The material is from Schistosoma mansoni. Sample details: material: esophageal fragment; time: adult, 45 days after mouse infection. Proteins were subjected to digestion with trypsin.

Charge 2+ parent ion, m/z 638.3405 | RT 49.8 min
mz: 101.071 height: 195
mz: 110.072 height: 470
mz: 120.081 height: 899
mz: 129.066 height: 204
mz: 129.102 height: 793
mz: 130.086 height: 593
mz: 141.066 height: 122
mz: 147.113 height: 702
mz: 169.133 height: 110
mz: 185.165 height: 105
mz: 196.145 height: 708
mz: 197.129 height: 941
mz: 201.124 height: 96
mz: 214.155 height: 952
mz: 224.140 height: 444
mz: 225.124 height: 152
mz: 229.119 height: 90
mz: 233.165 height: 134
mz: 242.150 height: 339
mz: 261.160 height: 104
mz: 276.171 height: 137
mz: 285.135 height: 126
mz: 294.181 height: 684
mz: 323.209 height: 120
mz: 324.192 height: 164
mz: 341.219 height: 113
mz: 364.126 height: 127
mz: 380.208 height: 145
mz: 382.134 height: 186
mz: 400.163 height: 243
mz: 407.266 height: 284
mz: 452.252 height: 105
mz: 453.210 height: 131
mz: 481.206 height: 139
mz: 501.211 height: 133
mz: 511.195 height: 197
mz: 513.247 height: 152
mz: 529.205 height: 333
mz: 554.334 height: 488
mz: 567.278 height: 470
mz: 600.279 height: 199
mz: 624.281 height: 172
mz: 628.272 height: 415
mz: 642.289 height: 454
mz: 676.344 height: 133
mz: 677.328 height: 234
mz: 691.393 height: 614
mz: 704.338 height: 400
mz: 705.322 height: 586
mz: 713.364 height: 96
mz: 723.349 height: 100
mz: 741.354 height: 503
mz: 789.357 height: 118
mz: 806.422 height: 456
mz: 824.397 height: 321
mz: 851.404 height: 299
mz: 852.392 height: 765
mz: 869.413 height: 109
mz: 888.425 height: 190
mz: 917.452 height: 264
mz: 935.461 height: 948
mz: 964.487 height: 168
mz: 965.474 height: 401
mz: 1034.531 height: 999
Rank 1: QLVEDHFLFK
Probability correct: 99%
Molecular formula: C61H90N14O16
Error: +0.4 ppm
Matched intensity: 73%
Backbone bonds with an ion: 8 of 9
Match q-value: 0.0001
Precursor neutral mass: 1274.666 Da
Fragment ions:
  147.113 y1
  294.181 y2
  407.266 y3
  554.334 y4
  691.393 y5
  806.422 y6
  935.461 y7
  1034.531 y8
  242.150 b2
  341.219 b3
  869.413 b7
  129.102 y1-H2O
  130.086 y1-NH3
  276.171 y2-H2O
  917.452 y7-H2O
  224.140 b2-H2O
  225.124 b2-NH3
  323.209 b3-H2O
  324.192 b3-NH3
  452.252 b4-H2O
  567.278 b5-H2O
  704.338 b6-H2O
  705.322 b6-NH3
  851.404 b7-H2O
  852.392 b7-NH3
  964.487 b8-H2O
  965.474 b8-NH3
  101.071 a1
  214.155 a2
  201.124 int VE-CO
  229.119 int VE
  233.165 int FL-CO
  261.160 int FL
  285.135 int HF
  364.126 int EDH-H2O
  382.134 int EDH
  400.163 int DHF
  481.206 int VEDH
  513.247 int DHFL
  529.205 int EDHF
  110.072 H immonium
  120.081 F immonium